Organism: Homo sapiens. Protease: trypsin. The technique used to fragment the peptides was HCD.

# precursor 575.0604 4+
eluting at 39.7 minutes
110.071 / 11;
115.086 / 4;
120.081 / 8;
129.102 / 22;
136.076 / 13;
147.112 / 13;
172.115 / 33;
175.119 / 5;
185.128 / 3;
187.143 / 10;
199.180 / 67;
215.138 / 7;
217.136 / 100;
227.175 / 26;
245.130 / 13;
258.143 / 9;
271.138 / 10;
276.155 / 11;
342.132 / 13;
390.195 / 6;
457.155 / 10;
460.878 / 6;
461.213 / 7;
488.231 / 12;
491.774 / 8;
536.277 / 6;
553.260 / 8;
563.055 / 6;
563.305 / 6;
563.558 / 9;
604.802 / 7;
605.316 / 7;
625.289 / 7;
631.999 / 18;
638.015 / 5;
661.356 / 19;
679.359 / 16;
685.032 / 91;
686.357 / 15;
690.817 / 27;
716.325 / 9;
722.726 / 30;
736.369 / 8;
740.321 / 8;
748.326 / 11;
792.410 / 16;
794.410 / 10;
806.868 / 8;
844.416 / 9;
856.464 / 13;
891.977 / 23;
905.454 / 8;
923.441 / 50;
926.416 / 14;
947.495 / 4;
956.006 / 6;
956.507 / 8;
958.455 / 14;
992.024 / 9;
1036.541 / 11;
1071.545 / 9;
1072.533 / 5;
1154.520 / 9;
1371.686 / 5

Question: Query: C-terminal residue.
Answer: Residue: lysine (K).

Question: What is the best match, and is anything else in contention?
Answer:
1. MIAAQAKLVYHLNKYYNEK, 99%

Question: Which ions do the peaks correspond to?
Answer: 147.112 is y1; 276.155 is y2; 390.195 is y3; 553.260 is y4; 716.325 is y5; 844.416 is y6; 958.455 is y7; 1071.545 is y8; 536.277 is y8^2; 604.802 is y9^2; 792.410 is y12^2; 856.464 is y13^2; 891.977 is y14^2; 956.006 is y15^2; 661.356 is y16^3; 685.032 is y17^3; 722.726 is y18^3; 245.130 is b2; 129.102 is y1-18; 258.143 is y2-18; 947.495 is y15-17^2; 605.316 is b11-17^2; 217.136 is a2; 185.128 is int IA; 271.138 is int AAQ; 110.071 is Imm-H; 136.076 is Imm-Y; 956.507 is y15^2 iso1

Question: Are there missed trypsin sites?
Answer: Yes: after K7 and K14 (2 in all).

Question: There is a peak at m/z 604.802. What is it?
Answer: m/z 604.802, ion y9^2, the last 9 residues (HLNKYYNEK), charge 2+.

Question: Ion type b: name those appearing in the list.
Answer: b2.

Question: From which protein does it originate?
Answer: Putative nucleotidyltransferase MAB21L1 (MAB21L1, Q13394), residues 1 to 19.